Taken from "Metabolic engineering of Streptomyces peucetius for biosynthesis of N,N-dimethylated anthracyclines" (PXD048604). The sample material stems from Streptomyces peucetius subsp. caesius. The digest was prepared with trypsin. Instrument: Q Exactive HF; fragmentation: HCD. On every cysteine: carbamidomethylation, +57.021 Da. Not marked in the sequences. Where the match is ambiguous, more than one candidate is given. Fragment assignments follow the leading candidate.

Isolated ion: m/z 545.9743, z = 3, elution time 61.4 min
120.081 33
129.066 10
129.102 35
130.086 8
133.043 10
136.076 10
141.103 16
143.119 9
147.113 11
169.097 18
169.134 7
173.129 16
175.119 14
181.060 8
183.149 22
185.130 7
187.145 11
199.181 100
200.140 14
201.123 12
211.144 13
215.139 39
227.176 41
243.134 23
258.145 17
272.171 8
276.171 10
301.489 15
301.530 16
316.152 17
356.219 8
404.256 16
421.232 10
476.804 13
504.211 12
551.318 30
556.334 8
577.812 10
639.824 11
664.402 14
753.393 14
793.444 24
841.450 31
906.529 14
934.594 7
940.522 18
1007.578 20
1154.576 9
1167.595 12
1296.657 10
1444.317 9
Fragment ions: y1 147.113, y4 551.318, y5 664.402, y6 793.444, y7 906.529, y8 1007.578, y10 1296.657, b2 227.176, y1-18 129.102, y1-17 130.086, y2-18 258.145, y10-18^2 639.824, y12-17^2 753.393, a2 199.181, internal TL-28 187.145, internal TL 215.139, internal IE 243.134, internal FK 276.171, internal LIE 356.219, internal IECT 504.211, immonium F 120.081, immonium C(cam) 133.043
Best hit: LLIECTLEIFKEK (very strong, 99%)
PTMs: only the fixed ones; Theoretical neutral mass: 1634.8953 Da; Share of listed intensity explained: 57%; Cleavages seen: 8 of 12; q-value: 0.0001; Protein match: Phosphoribosylformylglycinamidine synthase subunit PurL (purL, A0ABY6I7X6); Neutral mass: 1634.901 Da